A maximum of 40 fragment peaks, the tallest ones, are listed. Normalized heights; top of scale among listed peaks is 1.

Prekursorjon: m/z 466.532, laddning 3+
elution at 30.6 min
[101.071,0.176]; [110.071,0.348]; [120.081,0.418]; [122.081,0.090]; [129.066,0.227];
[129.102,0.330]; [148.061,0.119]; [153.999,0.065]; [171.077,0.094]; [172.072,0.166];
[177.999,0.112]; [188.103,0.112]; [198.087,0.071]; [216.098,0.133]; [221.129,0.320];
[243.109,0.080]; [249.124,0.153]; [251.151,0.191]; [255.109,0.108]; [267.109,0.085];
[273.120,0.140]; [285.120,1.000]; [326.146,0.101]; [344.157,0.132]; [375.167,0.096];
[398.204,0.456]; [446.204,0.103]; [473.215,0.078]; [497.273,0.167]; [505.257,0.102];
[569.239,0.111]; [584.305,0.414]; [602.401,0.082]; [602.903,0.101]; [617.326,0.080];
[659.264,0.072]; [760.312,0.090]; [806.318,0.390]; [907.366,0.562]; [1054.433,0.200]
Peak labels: y2 = 285.120, y7 = 907.366, y3 = 398.204, immonium F = 120.081, y5 = 584.305, y6 = 806.318, immonium H = 110.071, internal TF-CO = 221.129, b2 = 129.066, y8 = 1054.433, internal LH = 251.151, a2 = 101.071, y4 = 497.273, internal GN = 172.072, internal TF = 249.124, internal GNT = 273.120, internal NT = 216.098, b4 = 344.157, y1 = 148.061, internal NT-CO = 188.103, y9-H2O²⁺ = 569.239, internal GNT-H2O = 255.109, b4-H2O = 326.146, y2-H2O = 267.109, b3 = 243.109, b5-H2O = 473.215, internal NT-H2O = 198.087
First choice: AGNTFTC(cys)SVLHE (90%)
Mods: cysteinylation on C7
Monoisotopic mass: 1396.5751 Da
Explained intensity: 82%
Bond coverage: 10 of 11

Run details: Source organism: Homo sapiens. Experimental condition: material: cell lysate affinity pull-down; extract: anti-HA pull-down. Protease: Glu-C. The peptide ions were fragmented by HCD; the mass spectrometer was Orbitrap Fusion Lumos.